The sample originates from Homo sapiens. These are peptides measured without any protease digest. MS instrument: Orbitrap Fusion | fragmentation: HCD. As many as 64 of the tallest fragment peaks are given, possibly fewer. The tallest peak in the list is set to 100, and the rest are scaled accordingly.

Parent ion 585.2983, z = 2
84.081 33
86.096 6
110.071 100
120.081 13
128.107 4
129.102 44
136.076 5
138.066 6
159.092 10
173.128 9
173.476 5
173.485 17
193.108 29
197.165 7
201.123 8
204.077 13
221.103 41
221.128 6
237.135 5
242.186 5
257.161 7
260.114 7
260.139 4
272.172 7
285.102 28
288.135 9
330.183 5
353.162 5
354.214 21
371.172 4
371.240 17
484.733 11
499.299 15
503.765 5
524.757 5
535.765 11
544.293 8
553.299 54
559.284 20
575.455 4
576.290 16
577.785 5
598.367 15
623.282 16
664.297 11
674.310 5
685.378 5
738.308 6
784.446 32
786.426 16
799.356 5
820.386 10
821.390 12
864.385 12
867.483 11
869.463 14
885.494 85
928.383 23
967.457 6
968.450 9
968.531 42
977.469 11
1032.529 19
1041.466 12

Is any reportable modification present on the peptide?
Yes, record oxidation on M2.

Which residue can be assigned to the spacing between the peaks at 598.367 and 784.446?
A gap of 186.079 fits tryptophan (W), residue mass 186.079.

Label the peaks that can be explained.
110.071 imm H
159.092 imm W
221.103 b2-CH4SO
257.161 y2-NH3
285.102 b2
354.214 y3-NH3
371.240 y3
499.299 y4
553.299 parent-CH4SO²⁺
576.290 parent-H2O²⁺
598.367 y5
784.446 y6
799.356 b6
867.483 y7-H2O
885.494 y7
968.531 y8-CH4SO
1032.529 y8

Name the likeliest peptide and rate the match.
HM[Oxidation]TWVQPRV (99%)

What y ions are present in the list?
y3, y4, y5, y6, y7 and y8.

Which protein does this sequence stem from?
26S proteasome non-ATPase regulatory subunit 13 (PSMD13, Q9UNM6), residues 332 to 340.

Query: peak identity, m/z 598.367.
Ion y5 is the peak at m/z 598.367: the last 5 residues (VQPRV), charge 1+.

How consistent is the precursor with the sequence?
Error in ppm: +0.8 (calculated m/z 585.2979).